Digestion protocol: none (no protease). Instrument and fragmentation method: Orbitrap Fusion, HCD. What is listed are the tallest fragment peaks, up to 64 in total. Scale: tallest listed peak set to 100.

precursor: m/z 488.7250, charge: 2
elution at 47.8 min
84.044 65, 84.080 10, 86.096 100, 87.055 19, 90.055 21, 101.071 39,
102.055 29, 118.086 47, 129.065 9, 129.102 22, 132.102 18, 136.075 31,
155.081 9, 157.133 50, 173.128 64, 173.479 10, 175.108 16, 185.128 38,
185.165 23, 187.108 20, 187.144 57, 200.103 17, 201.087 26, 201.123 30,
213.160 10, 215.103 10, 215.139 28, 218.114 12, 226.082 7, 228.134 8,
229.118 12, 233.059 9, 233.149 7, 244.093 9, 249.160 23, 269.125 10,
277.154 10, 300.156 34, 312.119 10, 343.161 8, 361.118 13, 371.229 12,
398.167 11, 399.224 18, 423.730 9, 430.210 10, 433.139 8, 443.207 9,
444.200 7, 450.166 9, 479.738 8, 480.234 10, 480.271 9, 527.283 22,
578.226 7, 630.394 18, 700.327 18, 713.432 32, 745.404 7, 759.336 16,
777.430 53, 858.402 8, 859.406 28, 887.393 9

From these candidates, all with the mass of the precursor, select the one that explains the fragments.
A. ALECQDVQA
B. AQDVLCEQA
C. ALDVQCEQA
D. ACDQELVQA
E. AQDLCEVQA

The answer is C.

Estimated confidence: 0.99
Annotated peaks: y1 +A 90.055, y2 +Q 218.114, y4 +CE 450.166, y5 +Q 578.226, b2 +AL 185.128, b3 +D 300.156, b4 +V 399.224, b5 +Q 527.283, b7 +CE 759.336, b8 +Q 887.393, y2-H2O 200.103, y2-NH3 201.087, y4-NH3 433.139, a2 157.133, a4 371.229, DVQ internal 343.161, QCE internal 361.118, imm E-H2O 84.044, imm L/I 86.096, imm Q 101.071, imm E 102.055